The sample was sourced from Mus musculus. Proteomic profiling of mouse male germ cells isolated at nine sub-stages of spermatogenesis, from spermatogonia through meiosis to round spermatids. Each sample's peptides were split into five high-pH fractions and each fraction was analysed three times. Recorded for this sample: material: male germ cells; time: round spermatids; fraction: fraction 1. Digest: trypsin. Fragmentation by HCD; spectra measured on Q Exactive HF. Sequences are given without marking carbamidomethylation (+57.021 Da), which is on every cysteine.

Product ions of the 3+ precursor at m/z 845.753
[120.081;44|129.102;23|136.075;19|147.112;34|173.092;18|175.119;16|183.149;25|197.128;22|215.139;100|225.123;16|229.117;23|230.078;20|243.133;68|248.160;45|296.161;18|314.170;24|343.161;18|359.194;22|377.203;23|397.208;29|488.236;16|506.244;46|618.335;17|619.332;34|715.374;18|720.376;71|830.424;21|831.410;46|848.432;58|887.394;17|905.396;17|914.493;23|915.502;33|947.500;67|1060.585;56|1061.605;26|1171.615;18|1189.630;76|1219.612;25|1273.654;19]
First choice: ELATSTGNMLDNVELVQTLEETK
ID confidence: confident, 99%
Calculated monoisotopic mass: 2534.2422 Da | Share of listed intensity explained: 78% | Cleavages seen: 13 of 22 | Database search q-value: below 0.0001 | Measured neutral mass: 2534.237 Da
Fragment matches: 215.139 is a2, 1189.630 is y10, 720.376 is y6, 243.133 is b2, 947.500 is y8, 848.432 is y7, 1060.585 is y9, 506.244 is y4, 831.410 is y7-NH3, 248.160 is y2, 147.112 is y1, 619.332 is y5, 397.208 is b4-H2O, 314.170 is b3, 129.102 is y1-H2O, 229.117 is internal LD, 377.203 is y3, 359.194 is y3-H2O, 830.424 is y7-H2O, 230.078 is internal DN, 343.161 is internal LDN, 173.092 is internal AT, 1171.615 is y10-H2O, 296.161 is b3-H2O, 905.396 is b9, 887.394 is b9-H2O, 225.123 is b2-H2O, 488.236 is y4-H2O